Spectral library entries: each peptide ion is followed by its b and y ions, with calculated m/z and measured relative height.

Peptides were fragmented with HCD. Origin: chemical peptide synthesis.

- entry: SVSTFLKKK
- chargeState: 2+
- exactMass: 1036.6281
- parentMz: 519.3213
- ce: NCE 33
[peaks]
147.1128, Intensität 15 y(1)+
187.1077, Intensität 43 b(2)+
274.1397, Intensität 7 b(3)+
275.2078, Intensität 14 y(2)+
332.2312, Intensität 3 y(5)++
382.7551, Intensität 3 y(6)++
403.3027, Intensität 13 y(3)+
426.2711, Intensität 28 y(7)++
475.8053, Intensität 6 y(8)++
516.3868, Intensität 12 y(4)+
663.4552, Intensität 19 y(5)+
764.5029, Intensität 16 y(6)+
851.5349, Intensität 100 y(7)+
891.5298, Intensität 3 b(8)+

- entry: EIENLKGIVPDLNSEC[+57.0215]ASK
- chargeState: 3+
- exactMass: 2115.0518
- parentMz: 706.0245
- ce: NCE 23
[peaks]
147.1128, Intensität 1 y(1)+
234.1448, Intensität 1 y(2)+
243.1339, Intensität 4 b(2)+
305.1819, Intensität 1 y(3)+
372.1765, Intensität 1 b(3)+
398.1687, Intensität 1 y(7)++
449.2556, Intensität 2 b(8)++
454.7108, Intensität 1 y(8)++
465.2126, Intensität 1 y(4)+
486.2195, Intensität 1 b(4)+
498.7899, Intensität 4 b(9)++
560.7506, Intensität 100 y(10)++
594.2552, Intensität 4 y(5)+
599.3035, Intensität 4 b(5)+
610.2848, Intensität 8 y(11)++
661.3718, Intensität 1 b(12)++
681.2872, Intensität 9 y(6)+
695.3376, Intensität 1 y(13)++
759.3851, Intensität 3 y(14)++
784.4199, Intensität 2 b(7)+
795.3301, Intensität 16 y(7)+
815.9271, Intensität 1 y(15)++
872.9485, Intensität 4 y(16)++
897.5040, Intensität 14 b(8)+
908.4142, Intensität 6 y(8)+
937.4698, Intensität 13 y(17)++
996.5724, Intensität 26 b(9)+
1023.4412, Intensität 5 y(9)+
1120.4939, Intensität 34 y(10)+
1208.6521, Intensität 3 b(11)+

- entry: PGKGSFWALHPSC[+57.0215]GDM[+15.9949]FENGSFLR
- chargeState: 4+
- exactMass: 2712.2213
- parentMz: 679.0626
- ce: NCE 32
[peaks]
155.0815, Intensität 11 b(2)+
175.1190, Intensität 27 y(1)+
218.1394, Intensität 1 y(3)++
283.1765, Intensität 13 b(3)+
288.2030, Intensität 10 y(2)+
340.1979, Intensität 5 b(4)+
347.1876, Intensität 2 y(6)++
380.6925, Intensität 5 b(7)++
416.2110, Intensität 3 b(8)++
427.2299, Intensität 3 b(5)+
435.2714, Intensität 16 y(3)+
472.7531, Intensität 2 b(9)++
485.2431, Intensität 3 y(8)++
522.3035, Intensität 17 y(4)+
533.2454, Intensität 27 b(15)+++
541.2825, Intensität 19 b(10)++
574.2984, Intensität 6 b(6)+
579.3250, Intensität 53 y(5)+
582.2572, Intensität 12 b(16)+++
633.3250, Intensität 5 b(12)++
693.3679, Intensität 100 y(6)+
713.3403, Intensität 5 b(13)++
741.8510, Intensität 5 b(14)++
760.3777, Intensität 5 b(7)+
799.3644, Intensität 58 b(15)++
822.4105, Intensität 30 y(7)+
831.4148, Intensität 6 b(8)+
872.8821, Intensität 28 b(16)++
944.4988, Intensität 10 b(9)+
946.4164, Intensität 6 b(17)++
969.4789, Intensität 12 y(8)+
1081.5577, Intensität 10 b(10)+

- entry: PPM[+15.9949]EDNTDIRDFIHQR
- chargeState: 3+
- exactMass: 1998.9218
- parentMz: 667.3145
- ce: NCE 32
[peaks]
175.1190, Intensität 5 y(1)+
195.1128, Intensität 1 b(2)+
220.6219, Intensität 1 y(3)++
303.1775, Intensität 1 y(2)+
440.2365, Intensität 1 y(3)+
486.2621, Intensität 1 y(7)++
542.8041, Intensität 100 y(8)++
553.3205, Intensität 1 y(4)+
586.2177, Intensität 1 b(5)+
600.3176, Intensität 1 y(9)++
650.8415, Intensität 1 y(10)++
700.3889, Intensität 4 y(5)+
707.8629, Intensität 10 y(11)++
765.3764, Intensität 6 y(12)++
815.4158, Intensität 4 y(6)+
829.8977, Intensität 12 y(13)++
849.3831, Intensität 1 b(14)++
903.4154, Intensität 8 y(14)++
913.4124, Intensität 1 b(15)++
916.3353, Intensität 9 b(8)+
951.9418, Intensität 7 y(15)++
1084.6011, Intensität 1 y(8)+

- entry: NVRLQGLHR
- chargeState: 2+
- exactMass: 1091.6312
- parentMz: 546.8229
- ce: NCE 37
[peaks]
175.1190, Intensität 100 y(1)+
214.1186, Intensität 9 b(2)+
482.2834, Intensität 13 y(4)+
610.3420, Intensität 13 y(5)+
611.3624, Intensität 8 b(5)+
668.3839, Intensität 11 b(6)+
723.4260, Intensität 37 y(6)+
781.4679, Intensität 29 b(7)+
918.5268, Intensität 45 b(8)+